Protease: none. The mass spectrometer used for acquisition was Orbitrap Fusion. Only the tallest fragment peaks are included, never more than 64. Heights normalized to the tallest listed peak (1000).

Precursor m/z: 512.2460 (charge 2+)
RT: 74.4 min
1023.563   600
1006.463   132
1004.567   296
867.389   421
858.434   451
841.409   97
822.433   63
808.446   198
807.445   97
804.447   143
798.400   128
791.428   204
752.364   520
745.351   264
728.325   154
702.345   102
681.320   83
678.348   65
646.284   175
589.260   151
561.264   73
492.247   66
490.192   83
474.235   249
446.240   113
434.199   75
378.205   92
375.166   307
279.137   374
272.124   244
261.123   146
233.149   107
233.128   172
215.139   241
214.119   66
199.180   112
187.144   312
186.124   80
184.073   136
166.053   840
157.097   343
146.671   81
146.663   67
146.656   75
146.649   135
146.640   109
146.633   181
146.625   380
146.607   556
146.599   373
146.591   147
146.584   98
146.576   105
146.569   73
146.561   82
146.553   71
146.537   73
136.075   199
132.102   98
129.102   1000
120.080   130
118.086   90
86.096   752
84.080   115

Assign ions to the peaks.
166.053 (y_1), 279.137 (y_2), 378.205 (y_3), 492.247 (y_4), 752.364 (y_6), 867.389 (y_7), 157.097 (b_2), 272.124 (b_3), 646.284 (b_6), 745.351 (b_7), 858.434 (b_8), 215.139 (y_2-CH4SO), 474.235 (y_4-H2O), 728.325 (b_7-NH3), 841.409 (b_8-NH3), 129.102 (a_2), 186.124 (int NV-CO), 214.119 (int NV), 233.128 (int PY-CO), 261.123 (int PY), 375.166 (int PYN), 490.192 (int DPYN), 86.096 (imm L/I), 136.075 (imm Y)

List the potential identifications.
GVDPYNVLM[+15.9949] (confidence 0.99)